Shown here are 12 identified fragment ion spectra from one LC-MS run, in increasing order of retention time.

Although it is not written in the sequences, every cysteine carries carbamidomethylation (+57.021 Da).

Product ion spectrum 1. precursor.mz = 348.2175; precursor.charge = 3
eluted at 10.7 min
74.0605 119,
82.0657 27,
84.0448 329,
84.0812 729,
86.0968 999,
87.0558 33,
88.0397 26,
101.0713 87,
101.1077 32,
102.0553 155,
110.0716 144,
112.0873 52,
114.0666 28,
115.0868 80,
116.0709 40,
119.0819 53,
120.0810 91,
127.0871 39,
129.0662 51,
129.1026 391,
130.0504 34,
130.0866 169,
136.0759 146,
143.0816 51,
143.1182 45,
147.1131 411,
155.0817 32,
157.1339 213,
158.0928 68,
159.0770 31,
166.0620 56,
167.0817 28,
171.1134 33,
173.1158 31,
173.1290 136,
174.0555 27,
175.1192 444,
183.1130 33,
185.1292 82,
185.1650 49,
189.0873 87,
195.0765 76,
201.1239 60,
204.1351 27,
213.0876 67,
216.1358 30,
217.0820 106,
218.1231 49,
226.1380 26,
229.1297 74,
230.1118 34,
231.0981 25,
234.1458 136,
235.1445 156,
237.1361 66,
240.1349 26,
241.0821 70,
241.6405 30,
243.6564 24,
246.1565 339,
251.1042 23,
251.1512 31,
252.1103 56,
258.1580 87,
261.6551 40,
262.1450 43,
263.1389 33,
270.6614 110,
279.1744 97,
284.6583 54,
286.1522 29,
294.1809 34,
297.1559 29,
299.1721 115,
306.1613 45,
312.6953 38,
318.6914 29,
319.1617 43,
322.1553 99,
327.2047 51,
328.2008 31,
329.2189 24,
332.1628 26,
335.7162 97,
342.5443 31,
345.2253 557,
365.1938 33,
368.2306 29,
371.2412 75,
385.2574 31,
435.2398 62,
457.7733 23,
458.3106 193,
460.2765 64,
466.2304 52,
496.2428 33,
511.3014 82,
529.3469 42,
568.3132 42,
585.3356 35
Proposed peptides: {"KKQEALVAR": "99%"}
Calculated monoisotopic mass: 1041.6295 Da
Explained intensity: 49%
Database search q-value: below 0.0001
Precursor neutral mass: 1041.631 Da
Residues the ladder does not order: none
Peak labels: 175.1192 y1, 246.1565 y2, 345.2253 y3, 173.1158 y3++, 458.3106 y4, 529.3469 y5, 457.7733 y8++, 129.1026 b2++, 385.2574 b3, 585.3356 b5, 158.0928 y1-NH3, 229.1297 y2-NH3, 328.2008 y3-NH3, 368.2306 b3-NH3, 568.3132 b5-NH3, 284.6583 b5-NH3++, 101.1077 a1, 342.5443 precursor-NH3+++, 84.0448 immonium E-H2O, 84.0812 immonium K-NH3, 86.0968 immonium L/I, 101.0713 immonium Q, 102.0553 immonium E, 112.0873 immonium R-NH3

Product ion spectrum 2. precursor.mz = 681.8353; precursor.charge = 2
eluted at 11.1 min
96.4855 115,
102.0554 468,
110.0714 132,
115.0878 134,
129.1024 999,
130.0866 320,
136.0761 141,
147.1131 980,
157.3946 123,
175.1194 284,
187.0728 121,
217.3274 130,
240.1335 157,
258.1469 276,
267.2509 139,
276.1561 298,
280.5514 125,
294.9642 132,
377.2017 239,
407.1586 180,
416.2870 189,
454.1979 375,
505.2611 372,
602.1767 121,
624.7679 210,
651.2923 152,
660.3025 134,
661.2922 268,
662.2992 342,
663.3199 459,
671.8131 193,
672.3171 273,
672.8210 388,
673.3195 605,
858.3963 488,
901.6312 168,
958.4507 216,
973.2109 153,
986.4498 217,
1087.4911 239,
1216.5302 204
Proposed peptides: {"TREEQVDGATEK": "90%"}
Calculated monoisotopic mass: 1361.6423 Da
Explained intensity: 56%
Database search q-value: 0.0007
Precursor neutral mass: 1361.656 Da
Residues the ladder does not order: T1-D7, G8-A9
Peak labels: 147.1131 y1, 276.1561 y2, 377.2017 y3, 505.2611 y5, 858.3963 b7, 986.4498 b9, 1087.4911 b10, 1216.5302 b11, 129.1024 y1-H2O, 130.0866 y1-NH3, 258.1469 y2-H2O, 958.4507 y9-H2O, 672.8210 precursor-H2O++, 673.3195 precursor-NH3++, 102.0554 immonium E

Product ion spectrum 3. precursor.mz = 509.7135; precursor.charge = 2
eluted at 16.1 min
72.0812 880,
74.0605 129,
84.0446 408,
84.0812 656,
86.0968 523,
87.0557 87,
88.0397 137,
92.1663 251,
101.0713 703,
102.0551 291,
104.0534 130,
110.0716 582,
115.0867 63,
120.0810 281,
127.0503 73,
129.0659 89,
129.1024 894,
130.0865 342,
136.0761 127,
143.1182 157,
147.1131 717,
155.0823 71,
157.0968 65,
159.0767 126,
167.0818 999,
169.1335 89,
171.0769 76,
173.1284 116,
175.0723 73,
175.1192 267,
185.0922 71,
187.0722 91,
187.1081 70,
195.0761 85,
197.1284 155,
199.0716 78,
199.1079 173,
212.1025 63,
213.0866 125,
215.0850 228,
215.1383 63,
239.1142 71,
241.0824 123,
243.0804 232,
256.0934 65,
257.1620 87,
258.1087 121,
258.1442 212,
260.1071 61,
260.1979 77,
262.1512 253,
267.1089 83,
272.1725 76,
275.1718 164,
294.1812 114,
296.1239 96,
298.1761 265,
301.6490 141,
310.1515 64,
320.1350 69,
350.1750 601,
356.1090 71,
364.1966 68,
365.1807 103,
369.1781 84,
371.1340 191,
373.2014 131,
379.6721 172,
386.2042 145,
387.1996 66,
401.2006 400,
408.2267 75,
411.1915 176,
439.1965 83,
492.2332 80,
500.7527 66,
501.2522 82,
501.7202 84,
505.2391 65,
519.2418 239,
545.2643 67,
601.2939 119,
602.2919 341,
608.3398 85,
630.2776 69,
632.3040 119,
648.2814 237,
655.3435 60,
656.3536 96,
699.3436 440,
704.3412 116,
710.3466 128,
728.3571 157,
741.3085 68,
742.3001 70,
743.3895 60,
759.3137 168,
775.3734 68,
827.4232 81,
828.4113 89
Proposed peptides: {"[Gln->pyro-Glu]-QMQEDEQK": "99%"}
Calculated monoisotopic mass: 1017.4073 Da
Explained intensity: 34%
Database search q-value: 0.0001
Precursor neutral mass: 1017.412 Da
Residues the ladder does not order: Q1-M2, D5-E6
Peak labels: 147.1131 y1, 275.1718 y2, 519.2418 y4, 648.2814 y5, 243.0804 b2, 129.1024 y1-H2O, 130.0865 y1-NH3, 257.1620 y2-H2O, 258.1442 y2-NH3, 386.2042 y3-H2O, 630.2776 y5-H2O, 759.3137 y6-NH3, 379.6721 y6-H2O++, 84.0446 a1, 215.0850 a2, 84.0812 immonium K-NH3, 88.0397 immonium D, 101.0713 immonium Q, 102.0551 immonium E, 104.0534 immonium M

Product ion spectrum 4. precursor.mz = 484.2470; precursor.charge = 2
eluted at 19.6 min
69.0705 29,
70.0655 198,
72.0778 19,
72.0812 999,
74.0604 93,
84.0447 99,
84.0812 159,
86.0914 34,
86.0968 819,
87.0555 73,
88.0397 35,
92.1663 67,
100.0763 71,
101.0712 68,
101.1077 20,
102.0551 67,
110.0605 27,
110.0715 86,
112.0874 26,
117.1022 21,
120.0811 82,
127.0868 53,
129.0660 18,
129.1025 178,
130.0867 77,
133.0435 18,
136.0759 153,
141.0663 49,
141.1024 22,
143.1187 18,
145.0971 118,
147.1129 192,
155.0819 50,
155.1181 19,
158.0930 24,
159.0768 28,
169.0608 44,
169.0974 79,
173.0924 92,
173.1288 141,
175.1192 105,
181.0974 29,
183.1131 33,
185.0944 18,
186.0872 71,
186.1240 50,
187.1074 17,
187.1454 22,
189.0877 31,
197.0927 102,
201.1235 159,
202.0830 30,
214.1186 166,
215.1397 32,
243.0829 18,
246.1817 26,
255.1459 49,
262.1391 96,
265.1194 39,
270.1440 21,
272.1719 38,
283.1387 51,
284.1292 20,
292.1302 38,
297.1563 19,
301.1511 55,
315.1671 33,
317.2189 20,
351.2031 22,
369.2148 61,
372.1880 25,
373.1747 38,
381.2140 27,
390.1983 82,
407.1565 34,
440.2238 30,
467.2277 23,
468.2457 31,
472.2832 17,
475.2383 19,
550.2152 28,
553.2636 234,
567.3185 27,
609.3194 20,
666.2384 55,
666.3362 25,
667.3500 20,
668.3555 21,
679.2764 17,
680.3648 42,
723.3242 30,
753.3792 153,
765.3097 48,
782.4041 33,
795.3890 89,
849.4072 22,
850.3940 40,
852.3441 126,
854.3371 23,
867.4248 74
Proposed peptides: {"ATDAEYAVK": "90%"}
Calculated monoisotopic mass: 966.4658 Da
Explained intensity: 34%
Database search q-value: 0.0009
Precursor neutral mass: 966.479 Da
Residues the ladder does not order: A1-T2, E5-Y6
Peak labels: 147.1129 y1, 246.1817 y2, 317.2189 y3, 609.3194 y5, 680.3648 y6, 795.3890 y7, 173.0924 b2, 129.1025 y1-H2O, 130.0867 y1-NH3, 155.0819 b2-H2O, 145.0971 a2, 475.2383 precursor-H2O++, 72.0812 immonium V, 74.0604 immonium T, 84.0447 immonium E-H2O, 84.0812 immonium K-NH3, 88.0397 immonium D, 101.1077 immonium K, 102.0551 immonium E, 136.0759 immonium Y

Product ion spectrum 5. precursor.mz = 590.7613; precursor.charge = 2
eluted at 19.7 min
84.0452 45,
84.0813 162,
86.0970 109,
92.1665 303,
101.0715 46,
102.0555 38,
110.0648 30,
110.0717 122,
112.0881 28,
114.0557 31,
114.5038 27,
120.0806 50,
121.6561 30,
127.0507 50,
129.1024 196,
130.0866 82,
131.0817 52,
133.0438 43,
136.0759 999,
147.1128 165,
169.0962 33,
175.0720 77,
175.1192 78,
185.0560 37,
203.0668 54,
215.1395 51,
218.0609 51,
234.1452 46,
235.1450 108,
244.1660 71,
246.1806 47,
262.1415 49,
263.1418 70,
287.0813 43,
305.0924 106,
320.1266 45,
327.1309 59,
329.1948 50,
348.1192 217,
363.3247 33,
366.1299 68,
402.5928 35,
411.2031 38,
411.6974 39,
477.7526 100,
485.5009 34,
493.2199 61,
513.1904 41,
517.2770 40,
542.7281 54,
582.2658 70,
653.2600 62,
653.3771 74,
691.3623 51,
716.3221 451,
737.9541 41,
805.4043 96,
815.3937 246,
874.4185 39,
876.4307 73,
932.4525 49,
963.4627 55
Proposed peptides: {"CGSANVVSCAR": "90%"}
Calculated monoisotopic mass: 1179.5125 Da
Explained intensity: 12%
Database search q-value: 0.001
Precursor neutral mass: 1179.508 Da
Residues the ladder does not order: C1-G2, S8-A10
Peak labels: 175.1192 y1, 493.2199 y4, 691.3623 y6, 805.4043 y7, 876.4307 y8, 963.4627 y9, 218.0609 b2, 305.0924 b3, 287.0813 b3-H2O, 133.0438 a1, 112.0881 immonium R-NH3

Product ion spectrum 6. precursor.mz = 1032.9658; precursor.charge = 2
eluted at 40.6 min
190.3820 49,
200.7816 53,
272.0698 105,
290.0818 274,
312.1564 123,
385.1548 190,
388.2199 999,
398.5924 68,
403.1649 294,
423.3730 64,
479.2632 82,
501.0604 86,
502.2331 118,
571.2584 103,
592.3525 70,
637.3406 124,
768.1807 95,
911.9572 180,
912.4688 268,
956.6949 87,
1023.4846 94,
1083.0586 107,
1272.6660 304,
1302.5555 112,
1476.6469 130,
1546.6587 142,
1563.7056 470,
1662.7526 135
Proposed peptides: {"ECLVSSSGNDNTENGLPGSK": "90%"}
Calculated monoisotopic mass: 2063.9066 Da
Explained intensity: 60%
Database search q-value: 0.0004
Precursor neutral mass: 2063.917 Da
Residues the ladder does not order: E1-C2, S6-L16, P17-K20
Peak labels: 388.2199 y4, 1476.6469 y15, 1563.7056 y16, 1662.7526 y17, 290.0818 b2, 403.1649 b3, 502.2331 b4, 1546.6587 y16-NH3, 272.0698 b2-H2O, 385.1548 b3-H2O, 571.2584 b5-H2O

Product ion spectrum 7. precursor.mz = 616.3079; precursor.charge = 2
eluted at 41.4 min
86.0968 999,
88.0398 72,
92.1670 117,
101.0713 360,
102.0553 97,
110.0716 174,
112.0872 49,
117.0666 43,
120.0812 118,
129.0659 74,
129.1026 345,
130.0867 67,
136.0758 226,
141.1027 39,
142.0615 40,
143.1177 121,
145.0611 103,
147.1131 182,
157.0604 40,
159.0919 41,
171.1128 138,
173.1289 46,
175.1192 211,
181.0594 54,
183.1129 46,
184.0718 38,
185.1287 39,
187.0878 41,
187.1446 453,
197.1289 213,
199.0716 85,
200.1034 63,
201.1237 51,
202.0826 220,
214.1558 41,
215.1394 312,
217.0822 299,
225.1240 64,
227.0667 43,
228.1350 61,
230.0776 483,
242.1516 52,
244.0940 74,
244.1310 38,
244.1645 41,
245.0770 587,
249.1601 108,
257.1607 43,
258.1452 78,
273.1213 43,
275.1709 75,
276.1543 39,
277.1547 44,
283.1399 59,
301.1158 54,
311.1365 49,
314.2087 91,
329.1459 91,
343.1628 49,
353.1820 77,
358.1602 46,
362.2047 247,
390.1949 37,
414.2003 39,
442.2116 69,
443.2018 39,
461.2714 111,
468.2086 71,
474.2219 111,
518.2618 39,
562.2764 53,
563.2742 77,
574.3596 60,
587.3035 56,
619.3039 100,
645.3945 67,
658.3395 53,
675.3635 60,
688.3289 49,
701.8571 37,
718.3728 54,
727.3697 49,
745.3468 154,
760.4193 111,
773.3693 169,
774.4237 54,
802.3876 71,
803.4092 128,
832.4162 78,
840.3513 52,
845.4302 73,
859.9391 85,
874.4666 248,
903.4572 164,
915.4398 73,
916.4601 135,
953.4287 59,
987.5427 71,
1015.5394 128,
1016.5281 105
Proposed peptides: {"DEINDALVSQK": "90%"}
Calculated monoisotopic mass: 1230.6092 Da
Explained intensity: 38%
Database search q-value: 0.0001
Precursor neutral mass: 1230.601 Da
Residues the ladder does not order: D1-E2
Peak labels: 147.1131 y1, 275.1709 y2, 362.2047 y3, 461.2714 y4, 574.3596 y5, 645.3945 y6, 760.4193 y7, 874.4666 y8, 987.5427 y9, 245.0770 b2, 358.1602 b3, 129.1026 y1-H2O, 130.0867 y1-NH3, 257.1607 y2-H2O, 258.1452 y2-NH3, 227.0667 b2-H2O, 88.0398 a1, 217.0822 a2, 301.1158 internal NDA, 343.1628 internal IND, 414.2003 internal INDA, 86.0968 immonium L/I, 101.0713 immonium Q, 102.0553 immonium E

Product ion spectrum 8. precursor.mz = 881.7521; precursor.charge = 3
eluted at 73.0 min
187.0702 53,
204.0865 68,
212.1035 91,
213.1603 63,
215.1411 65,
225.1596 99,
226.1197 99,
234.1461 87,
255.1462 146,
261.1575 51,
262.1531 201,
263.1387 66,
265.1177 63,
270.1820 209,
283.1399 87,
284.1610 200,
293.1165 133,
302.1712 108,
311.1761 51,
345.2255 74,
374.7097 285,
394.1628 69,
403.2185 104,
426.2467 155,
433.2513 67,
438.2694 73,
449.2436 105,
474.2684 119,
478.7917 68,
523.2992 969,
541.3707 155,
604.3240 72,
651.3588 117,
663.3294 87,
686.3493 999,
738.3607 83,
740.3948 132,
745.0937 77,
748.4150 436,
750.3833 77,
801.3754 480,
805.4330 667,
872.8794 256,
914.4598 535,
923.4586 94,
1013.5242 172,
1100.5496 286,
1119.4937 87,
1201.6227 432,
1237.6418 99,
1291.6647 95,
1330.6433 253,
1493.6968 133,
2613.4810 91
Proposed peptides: {"STLFLSTDAGDEDGGDSGLGPGAPPGPR": "90%"}
Calculated monoisotopic mass: 2642.2096 Da
Explained intensity: 38%
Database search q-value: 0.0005
Precursor neutral mass: 2642.234 Da
Residues the ladder does not order: S1-L3, L5-L19, G22-A23, P25-R28
Peak labels: 426.2467 y4, 523.2992 y5, 262.1531 y5++, 651.3588 y7, 748.4150 y8, 374.7097 y8++, 805.4330 y9, 403.2185 y9++, 302.1712 b3, 449.2436 b4, 255.1462 y2-NH3, 284.1610 b3-H2O, 212.1035 internal GPG, 226.1197 internal PGA, 283.1399 internal GPGA

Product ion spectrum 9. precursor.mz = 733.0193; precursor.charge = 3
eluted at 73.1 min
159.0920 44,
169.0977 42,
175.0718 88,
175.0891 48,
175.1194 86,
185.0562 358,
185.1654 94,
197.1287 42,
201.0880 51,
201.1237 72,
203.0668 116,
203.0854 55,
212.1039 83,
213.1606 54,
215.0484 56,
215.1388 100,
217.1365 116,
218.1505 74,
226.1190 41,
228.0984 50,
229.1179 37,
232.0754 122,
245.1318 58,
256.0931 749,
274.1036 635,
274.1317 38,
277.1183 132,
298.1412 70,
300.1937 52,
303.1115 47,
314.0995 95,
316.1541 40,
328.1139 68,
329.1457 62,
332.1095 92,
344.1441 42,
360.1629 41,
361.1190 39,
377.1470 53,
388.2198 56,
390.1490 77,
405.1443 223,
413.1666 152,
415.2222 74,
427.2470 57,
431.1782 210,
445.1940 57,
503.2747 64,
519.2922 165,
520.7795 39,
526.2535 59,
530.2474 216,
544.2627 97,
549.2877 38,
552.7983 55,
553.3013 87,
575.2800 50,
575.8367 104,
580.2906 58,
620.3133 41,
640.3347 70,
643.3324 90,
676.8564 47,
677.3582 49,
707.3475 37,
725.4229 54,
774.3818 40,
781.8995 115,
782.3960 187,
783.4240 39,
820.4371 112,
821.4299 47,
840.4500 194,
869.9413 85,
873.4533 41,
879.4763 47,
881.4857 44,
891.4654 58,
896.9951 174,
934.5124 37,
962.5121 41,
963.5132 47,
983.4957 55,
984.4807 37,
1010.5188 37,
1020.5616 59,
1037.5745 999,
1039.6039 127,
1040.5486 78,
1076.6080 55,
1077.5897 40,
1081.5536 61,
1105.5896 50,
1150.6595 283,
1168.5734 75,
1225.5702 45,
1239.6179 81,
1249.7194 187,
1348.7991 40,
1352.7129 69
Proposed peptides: {"ACAEQDGILASAEQLHAAWR": "90%"}
Calculated monoisotopic mass: 2196.0382 Da
Explained intensity: 10%
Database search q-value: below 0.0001
Precursor neutral mass: 2196.036 Da
Residues the ladder does not order: A1-C2, E4-I8, Q14-L15, A17-W19
Peak labels: 175.1194 y1, 503.2747 y4, 640.3347 y5, 881.4857 y7, 1010.5188 y8, 1081.5536 y9, 1168.5734 y10, 1239.6179 y11, 620.3133 y11++, 1352.7129 y12, 676.8564 y12++, 983.4957 y18++, 232.0754 b2, 303.1115 b3, 159.0920 immonium W, 677.3582 y12++ 13C

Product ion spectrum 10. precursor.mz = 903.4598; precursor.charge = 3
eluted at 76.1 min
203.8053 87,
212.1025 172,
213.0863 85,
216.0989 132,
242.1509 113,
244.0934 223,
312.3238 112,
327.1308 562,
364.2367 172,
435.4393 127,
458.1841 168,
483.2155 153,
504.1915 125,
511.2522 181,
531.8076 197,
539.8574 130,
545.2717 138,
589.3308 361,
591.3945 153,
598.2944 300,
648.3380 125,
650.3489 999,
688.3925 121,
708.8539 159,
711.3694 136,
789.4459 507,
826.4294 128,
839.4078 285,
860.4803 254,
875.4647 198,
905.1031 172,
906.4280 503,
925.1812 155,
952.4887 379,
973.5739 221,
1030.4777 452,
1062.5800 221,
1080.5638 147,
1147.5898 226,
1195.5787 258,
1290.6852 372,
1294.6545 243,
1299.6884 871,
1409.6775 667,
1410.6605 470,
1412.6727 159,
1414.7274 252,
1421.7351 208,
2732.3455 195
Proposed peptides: {"LLHMESQLQDVDPGGDLATVNSQLK": "99%"}
Calculated monoisotopic mass: 2707.3487 Da
Explained intensity: 59%
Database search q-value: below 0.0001
Precursor neutral mass: 2707.358 Da
Residues the ladder does not order: L1-H3, M4-Q7, P13-D16, N21-K25
Peak labels: 589.3308 y5, 688.3925 y6, 789.4459 y7, 860.4803 y8, 973.5739 y9, 1299.6884 y13, 650.3489 y13++, 1414.7274 y14, 364.2367 b3, 839.4078 b7, 952.4887 b8, 1080.5638 b9, 1195.5787 b10, 598.2944 b10++, 1294.6545 b11, 1409.6775 b12, 212.1025 internal PGG, 213.0863 internal DP, 216.0989 internal SQ, 242.1509 internal QL, 244.0934 internal QD, 327.1308 internal DPGG, 511.2522 internal PGGDLA

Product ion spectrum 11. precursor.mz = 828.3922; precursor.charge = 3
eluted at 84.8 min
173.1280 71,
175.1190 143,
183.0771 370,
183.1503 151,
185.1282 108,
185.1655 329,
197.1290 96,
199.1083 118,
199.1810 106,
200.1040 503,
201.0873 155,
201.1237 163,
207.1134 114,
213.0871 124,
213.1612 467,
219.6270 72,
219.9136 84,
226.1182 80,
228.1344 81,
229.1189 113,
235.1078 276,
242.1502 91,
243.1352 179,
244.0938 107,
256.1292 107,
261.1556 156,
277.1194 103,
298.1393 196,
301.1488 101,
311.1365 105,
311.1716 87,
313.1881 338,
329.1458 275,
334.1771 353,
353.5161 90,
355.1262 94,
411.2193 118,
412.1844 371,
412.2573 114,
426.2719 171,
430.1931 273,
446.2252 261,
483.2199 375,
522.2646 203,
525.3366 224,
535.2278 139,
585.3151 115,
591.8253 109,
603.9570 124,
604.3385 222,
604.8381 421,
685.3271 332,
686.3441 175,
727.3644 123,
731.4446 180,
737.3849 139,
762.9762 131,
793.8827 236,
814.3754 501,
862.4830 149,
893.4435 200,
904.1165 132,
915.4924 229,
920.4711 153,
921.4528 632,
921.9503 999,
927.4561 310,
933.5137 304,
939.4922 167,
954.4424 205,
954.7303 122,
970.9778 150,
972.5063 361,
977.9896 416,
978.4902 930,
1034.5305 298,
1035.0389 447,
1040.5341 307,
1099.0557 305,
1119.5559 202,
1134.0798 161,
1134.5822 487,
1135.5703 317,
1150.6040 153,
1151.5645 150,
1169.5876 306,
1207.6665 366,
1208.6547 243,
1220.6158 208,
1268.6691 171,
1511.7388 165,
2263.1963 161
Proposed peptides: {"[Acetyl]-SAQTASGPTEDQVEILEYNFNK": "99%"}
Calculated monoisotopic mass: 2482.1500 Da
Explained intensity: 22%
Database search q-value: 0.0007
Precursor neutral mass: 2482.155 Da
Residues the ladder does not order: S1-A2, A5-E10, D11-Q12, N19-F20, N21-K22
Peak labels: 261.1556 y2, 522.2646 y4, 685.3271 y5, 814.3754 y6, 927.4561 y7, 1040.5341 y8, 1169.5876 y9, 1268.6691 y10, 1511.7388 y12, 201.0873 b2, 329.1458 b3, 430.1931 b4, 1151.5645 y9-H2O, 183.0771 b2-H2O, 311.1365 b3-H2O, 412.1844 b4-H2O, 483.2199 b5-H2O, 301.1488 a3, 256.1292 internal GPT

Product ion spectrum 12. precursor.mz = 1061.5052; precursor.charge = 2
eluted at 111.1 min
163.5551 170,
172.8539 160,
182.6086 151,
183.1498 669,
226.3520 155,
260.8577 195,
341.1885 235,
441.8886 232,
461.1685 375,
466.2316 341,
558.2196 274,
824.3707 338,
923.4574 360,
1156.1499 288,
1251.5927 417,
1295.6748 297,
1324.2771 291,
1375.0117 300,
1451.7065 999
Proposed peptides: {"[Gln->pyro-Glu]-QDSFPISLEQAVTDAAMTSK": "90%"}
Calculated monoisotopic mass: 2120.9936 Da
Explained intensity: 50%
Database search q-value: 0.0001
Precursor neutral mass: 2120.996 Da
Residues the ladder does not order: Q1-F4, S7-L8, E9-A11, T13-A16, M17-K20
Peak labels: 466.2316 y4, 824.3707 y8, 923.4574 y9, 1251.5927 y12, 1451.7065 y14, 461.1685 b4, 558.2196 b5

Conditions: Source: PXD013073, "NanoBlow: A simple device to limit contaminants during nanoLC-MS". organism=Mus musculus. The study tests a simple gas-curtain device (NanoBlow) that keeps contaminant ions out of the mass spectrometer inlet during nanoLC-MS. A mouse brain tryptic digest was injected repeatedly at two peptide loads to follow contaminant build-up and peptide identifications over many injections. Sample conditions: material: brain tryptic digest; dose: 100 ng peptide injected. Proteins were cut into peptides with trypsin. The peptide ions were fragmented by HCD; the mass spectrometer was Q Exactive.